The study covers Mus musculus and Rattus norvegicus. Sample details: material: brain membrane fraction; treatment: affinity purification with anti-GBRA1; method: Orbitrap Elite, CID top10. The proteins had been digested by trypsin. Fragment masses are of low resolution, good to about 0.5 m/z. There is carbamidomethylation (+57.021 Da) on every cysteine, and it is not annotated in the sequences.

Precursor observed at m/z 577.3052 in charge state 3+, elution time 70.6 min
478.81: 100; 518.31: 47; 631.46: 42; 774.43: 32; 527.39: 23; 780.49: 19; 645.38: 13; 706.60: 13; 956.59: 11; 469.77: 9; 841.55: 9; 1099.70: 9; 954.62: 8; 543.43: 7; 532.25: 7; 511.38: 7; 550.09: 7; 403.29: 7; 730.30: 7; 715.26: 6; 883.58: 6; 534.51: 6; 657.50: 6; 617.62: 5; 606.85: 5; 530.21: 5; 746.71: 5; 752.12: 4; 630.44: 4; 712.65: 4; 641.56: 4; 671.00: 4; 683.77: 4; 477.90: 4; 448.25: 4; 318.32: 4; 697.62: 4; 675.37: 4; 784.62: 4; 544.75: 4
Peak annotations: 403.29 (y3+) | 518.31 (y4+) | 631.46 (y5+) | 956.59 (y8+) | 478.81 (y8++) | 543.43 (y9++) | 657.50 (y11++) | 780.49 (y13++) | 318.32 (b3+) | 532.25 (b5+) | 645.38 (b6+) | 774.43 (b7+) | 1099.70 (b10+) | 606.85 (b11++) | 841.55 (y7-H2O+) | 469.77 (y8-H2O++)
Suggested sequence: AVFVDLEPT[Formyl]VIDEVR
Estimated confidence: fairly confident, 90%
PTMs: formylation on T9 | Formula: C78H124N18O26 | Calculated mass: 1728.8934 Da | Precursor mass error: +0.2 ppm | Bonds covered: 9 of 14 | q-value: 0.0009 | Residues the ladder does not order: A1-V2, P8-V10, E13-R15